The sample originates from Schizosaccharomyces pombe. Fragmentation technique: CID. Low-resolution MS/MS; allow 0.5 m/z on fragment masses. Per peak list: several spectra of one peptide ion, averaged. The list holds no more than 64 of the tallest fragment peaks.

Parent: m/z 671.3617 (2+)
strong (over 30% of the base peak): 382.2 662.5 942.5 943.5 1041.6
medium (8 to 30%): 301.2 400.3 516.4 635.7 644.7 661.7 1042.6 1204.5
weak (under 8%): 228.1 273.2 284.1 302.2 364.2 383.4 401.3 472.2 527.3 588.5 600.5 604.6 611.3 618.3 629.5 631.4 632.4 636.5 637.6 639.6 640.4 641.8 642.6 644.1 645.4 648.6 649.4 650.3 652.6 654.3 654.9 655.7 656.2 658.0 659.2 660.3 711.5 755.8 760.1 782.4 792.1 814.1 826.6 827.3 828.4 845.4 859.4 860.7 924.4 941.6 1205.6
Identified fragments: a(2) at 273.2, b(2) at 301.2, b(3)-H2O at 382.2, b(3) at 400.3, y(4) at 516.4, y(5) at 631.4, parent-H2O++ at 662.5, b(6) at 711.5, b(7) at 826.6, y(7) at 845.4, b(8) at 941.6, y(8) at 942.5, y(8) 13C at 943.5, y(9) at 1041.6, y(9) 13C at 1042.6, y(10) at 1204.5, y(10) 13C at 1205.6
Plausible peptides:
  HYVPTIDDILR - 99%
Molecular formula: C61H96N16O18
Calculated mass: 1340.7089 Da
Bonds covered: 7 of 10
Organism: Schizosaccharomyces pombe
Stretches of unproven order: T5-I6, I9-R11